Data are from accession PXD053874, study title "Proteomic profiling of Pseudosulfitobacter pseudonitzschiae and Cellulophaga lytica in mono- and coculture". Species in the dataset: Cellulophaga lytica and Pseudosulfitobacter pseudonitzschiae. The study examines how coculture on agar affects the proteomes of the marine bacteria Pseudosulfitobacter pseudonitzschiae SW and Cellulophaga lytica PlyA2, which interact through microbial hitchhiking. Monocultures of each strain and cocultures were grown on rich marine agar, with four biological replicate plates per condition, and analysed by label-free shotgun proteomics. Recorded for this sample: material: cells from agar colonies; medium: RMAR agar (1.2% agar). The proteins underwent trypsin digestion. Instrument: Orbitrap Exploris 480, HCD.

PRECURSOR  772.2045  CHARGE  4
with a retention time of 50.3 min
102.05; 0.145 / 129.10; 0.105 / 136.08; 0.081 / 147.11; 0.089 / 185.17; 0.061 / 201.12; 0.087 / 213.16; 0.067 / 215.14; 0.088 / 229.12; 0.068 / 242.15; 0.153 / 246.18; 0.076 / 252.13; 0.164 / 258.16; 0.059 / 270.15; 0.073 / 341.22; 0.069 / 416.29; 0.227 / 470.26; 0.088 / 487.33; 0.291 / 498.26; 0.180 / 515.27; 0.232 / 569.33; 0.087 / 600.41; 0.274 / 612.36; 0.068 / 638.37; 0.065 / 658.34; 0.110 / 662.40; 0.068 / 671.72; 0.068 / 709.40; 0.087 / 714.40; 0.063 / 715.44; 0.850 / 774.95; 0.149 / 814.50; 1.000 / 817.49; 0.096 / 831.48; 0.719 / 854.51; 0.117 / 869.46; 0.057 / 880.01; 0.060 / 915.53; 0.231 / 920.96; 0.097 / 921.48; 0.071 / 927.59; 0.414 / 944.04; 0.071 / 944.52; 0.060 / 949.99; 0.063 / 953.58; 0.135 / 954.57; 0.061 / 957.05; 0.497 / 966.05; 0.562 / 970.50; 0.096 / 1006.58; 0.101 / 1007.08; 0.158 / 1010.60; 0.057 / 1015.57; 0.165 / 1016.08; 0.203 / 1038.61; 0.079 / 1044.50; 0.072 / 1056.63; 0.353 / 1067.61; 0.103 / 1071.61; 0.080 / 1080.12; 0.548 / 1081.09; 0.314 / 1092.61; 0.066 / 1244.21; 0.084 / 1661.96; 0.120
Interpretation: LQKLEELVNPERVLPATVEIVDIAGLVK - secure, 99%
Elemental formula: C140H241N35O42 | Theoretical neutral mass: 3084.7798 Da | Mass error: +2.9 ppm | Bonds covered: 19 of 27 | Source protein: Ribosome-binding ATPase YchF (ychF, F0RCS1) | Position in protein: 49-76 | Taxon: Cellulophaga lytica | Order not shown by the fragments: L1-Q2, K3-E5, E6-L7, P10-V13, G25-L26
Identified fragments:
102.05; 0.145 "imm. E" / 129.10; 0.105 "y1-H2O" / 136.08; 0.081 "n/a" / 147.11; 0.089 "y1" / 185.17; 0.061 "int LV-CO" / 201.12; 0.087 "int TV" / 213.16; 0.067 "int LV" / 215.14; 0.088 "n/a" / 229.12; 0.068 "int VE" / 242.15; 0.153 "b2" / 246.18; 0.076 "y2" / 252.13; 0.164 "int PAT-H2O" / 258.16; 0.059 "n/a" / 270.15; 0.073 "int PAT" / 341.22; 0.069 "int AGLV" / 416.29; 0.227 "y4" / 470.26; 0.088 "n/a" / 487.33; 0.291 "y5" / 498.26; 0.180 "int PATVE" / 515.27; 0.232 "n/a" / 569.33; 0.087 "n/a" / 600.41; 0.274 "y6" / 612.36; 0.068 "b5" / 638.37; 0.065 "n/a" / 658.34; 0.110 "n/a" / 662.40; 0.068 "n/a" / 671.72; 0.068 "n/a" / 709.40; 0.087 "n/a" / 714.40; 0.063 "n/a" / 715.44; 0.850 "y7" / 774.95; 0.149 "b13++" / 814.50; 1.000 "y8" / 817.49; 0.096 "n/a" / 831.48; 0.719 "b14++" / 854.51; 0.117 "b7" / 869.46; 0.057 "n/a" / 880.01; 0.060 "b15++" / 915.53; 0.231 "b16++" / 920.96; 0.097 "n/a" / 921.48; 0.071 "n/a" / 927.59; 0.414 "y9" / 944.04; 0.071 "n/a" / 944.52; 0.060 "n/a" / 949.99; 0.063 "n/a" / 953.58; 0.135 "b8" / 954.57; 0.061 "n/a" / 957.05; 0.497 "b17-H2O++" / 966.05; 0.562 "b17++" / 970.50; 0.096 "n/a" / 1006.58; 0.101 "b18-H2O++" / 1007.08; 0.158 "b18-NH3++" / 1010.60; 0.057 "n/a" / 1015.57; 0.165 "n/a" / 1016.08; 0.203 "n/a" / 1038.61; 0.079 "y10-H2O" / 1044.50; 0.072 "n/a" / 1056.63; 0.353 "y10" / 1067.61; 0.103 "b9" / 1071.61; 0.080 "b19-NH3++" / 1080.12; 0.548 "b19++" / 1081.09; 0.314 "n/a" / 1092.61; 0.066 "n/a" / 1244.21; 0.084 "n/a" / 1661.96; 0.120 "b14"